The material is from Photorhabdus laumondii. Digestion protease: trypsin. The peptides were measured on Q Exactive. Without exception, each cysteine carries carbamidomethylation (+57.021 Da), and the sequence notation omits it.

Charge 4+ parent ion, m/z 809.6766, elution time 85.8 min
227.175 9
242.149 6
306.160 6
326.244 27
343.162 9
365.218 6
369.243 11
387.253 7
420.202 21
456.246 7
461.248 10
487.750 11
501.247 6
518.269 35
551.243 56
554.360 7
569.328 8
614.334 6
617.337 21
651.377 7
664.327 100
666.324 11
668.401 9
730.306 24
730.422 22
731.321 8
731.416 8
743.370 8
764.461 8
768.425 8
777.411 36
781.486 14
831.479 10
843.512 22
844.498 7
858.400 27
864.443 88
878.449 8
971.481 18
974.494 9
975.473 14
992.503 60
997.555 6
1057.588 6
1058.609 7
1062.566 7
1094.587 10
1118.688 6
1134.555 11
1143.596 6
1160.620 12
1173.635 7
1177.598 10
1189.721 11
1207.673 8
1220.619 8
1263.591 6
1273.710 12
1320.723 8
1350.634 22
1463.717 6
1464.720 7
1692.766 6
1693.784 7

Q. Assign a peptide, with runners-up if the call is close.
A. VLLLDNLSEYIKPGMSIEDIQSIIMNMR (0.99)

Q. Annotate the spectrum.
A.
mz,ion
227.175,internal-LL
242.149,internal-IQ
306.160,y2
326.244,b3
343.162,internal-LDN
420.202,y3
456.246,internal-LLDN
487.750,y8-18^2+
551.243,y4
554.360,b5
651.377,b6-17
664.327,y5
666.324,y11-18^2+
668.401,b6
764.461,b7-17
777.411,y6
781.486,b7
864.443,y7
974.494,y8-18
975.473,y8-17
992.503,y8
997.555,b9
1143.596,b10-17
1160.620,b10
1220.619,y10
1273.710,b11

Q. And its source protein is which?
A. Pole-localizer protein TmaR (tmaR, Q7N376), residues 43 to 70.